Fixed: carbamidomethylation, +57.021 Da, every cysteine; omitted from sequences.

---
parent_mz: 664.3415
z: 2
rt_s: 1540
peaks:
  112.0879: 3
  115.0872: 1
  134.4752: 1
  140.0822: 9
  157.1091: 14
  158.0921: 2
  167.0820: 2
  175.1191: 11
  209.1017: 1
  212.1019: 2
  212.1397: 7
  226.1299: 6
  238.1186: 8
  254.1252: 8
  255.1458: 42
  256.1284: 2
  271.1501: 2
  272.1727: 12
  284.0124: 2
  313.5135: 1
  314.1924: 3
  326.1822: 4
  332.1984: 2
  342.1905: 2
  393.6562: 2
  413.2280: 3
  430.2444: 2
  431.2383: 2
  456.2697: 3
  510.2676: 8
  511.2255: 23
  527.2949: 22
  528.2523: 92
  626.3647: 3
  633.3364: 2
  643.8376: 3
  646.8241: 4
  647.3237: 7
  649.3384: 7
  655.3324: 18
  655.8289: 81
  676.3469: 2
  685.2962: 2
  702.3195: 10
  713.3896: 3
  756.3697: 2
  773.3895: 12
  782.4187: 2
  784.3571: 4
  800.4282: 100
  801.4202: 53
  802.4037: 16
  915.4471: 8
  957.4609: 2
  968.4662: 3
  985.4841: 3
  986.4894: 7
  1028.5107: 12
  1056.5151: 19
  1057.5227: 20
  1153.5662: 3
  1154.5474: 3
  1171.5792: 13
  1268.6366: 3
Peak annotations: 175.1191 is y1; 272.1727 is y2; 430.2444 is y4; 527.2949 is y5; 626.3647 is y6; 713.3896 is y7; 800.4282 is y8; 915.4471 is y9; 986.4894 is y10; 1057.5227 is y11; 1171.5792 is y12; 271.1501 is b2; 342.1905 is b3; 413.2280 is b4; 528.2523 is b5; 702.3195 is b7; 985.4841 is b10; 1056.5151 is b11; 1153.5662 is b12; 157.1091 is y1-H2O; 158.0921 is y1-NH3; 255.1458 is y2-NH3; 326.1822 is y3-NH3; 510.2676 is y5-NH3; 782.4187 is y8-H2O; 968.4662 is y10-H2O; 1154.5474 is y12-NH3; 254.1252 is b2-NH3; 511.2255 is b5-NH3; 685.2962 is b7-NH3; 784.3571 is b8-NH3; 314.1924 is a3; 1028.5107 is a11; 655.3324 is parent-H2O^2; 655.8289 is parent-NH3^2; 238.1186 is int. PSA-H2O; 256.1284 is int. PSA; 112.0879 is R-NH3 immonium
ID: RNAADSSVPSAPR
P(correct): 99%
PTMs: none | Monoisotopic mass: 1326.6640 Da | Precursor error: +3.3 ppm | Intensity explained: 79% | Bonds covered: 12 of 12 | From protein: Kunitz-type protease inhibitor 2 (SPINT2, O43291) | Position in protein: 103-115 | Residues the ladder does not order: none

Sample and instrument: Species sampled: Homo sapiens. Fragmentation: HCD.